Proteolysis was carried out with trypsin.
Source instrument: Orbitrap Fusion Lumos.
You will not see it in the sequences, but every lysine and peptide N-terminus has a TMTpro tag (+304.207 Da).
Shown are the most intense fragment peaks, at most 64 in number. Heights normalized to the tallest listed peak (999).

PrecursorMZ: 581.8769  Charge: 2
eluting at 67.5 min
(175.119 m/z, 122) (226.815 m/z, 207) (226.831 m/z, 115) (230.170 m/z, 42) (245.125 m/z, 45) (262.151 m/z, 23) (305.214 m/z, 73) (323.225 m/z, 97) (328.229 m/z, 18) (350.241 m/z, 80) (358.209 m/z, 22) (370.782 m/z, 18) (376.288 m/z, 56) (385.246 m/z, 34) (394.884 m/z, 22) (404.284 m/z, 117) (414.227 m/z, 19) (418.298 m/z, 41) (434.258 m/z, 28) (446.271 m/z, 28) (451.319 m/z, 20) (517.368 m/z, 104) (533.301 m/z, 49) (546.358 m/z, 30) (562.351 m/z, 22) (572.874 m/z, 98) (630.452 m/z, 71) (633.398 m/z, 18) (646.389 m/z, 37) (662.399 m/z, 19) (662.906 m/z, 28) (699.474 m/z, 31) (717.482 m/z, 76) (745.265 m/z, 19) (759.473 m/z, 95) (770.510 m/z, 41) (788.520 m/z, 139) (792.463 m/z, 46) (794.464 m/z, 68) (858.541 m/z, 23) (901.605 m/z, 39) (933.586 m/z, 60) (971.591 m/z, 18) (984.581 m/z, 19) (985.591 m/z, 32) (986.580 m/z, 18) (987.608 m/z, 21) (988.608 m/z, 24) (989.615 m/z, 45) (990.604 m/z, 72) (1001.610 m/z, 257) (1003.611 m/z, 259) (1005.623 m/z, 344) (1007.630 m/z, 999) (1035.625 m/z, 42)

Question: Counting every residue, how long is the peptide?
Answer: It contains 8 residues.

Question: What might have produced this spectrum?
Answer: VIISAISR
Confidence: near certain

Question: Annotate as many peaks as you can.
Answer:
b5 788.520
y1 175.119
b1 404.284
b2 517.368
prec-H2O 2+ 572.874
y7 759.473
b4 717.482
tag ion 305.214
b3 630.452
a1 376.288
y5 533.301
y2-NH3 245.125
b5-H2O 770.510
b6 901.605
y6 646.389
IISA internal 385.246
b4-H2O 699.474
y4 446.271
y2 262.151
y3-NH3 358.209

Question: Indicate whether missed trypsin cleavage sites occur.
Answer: None present.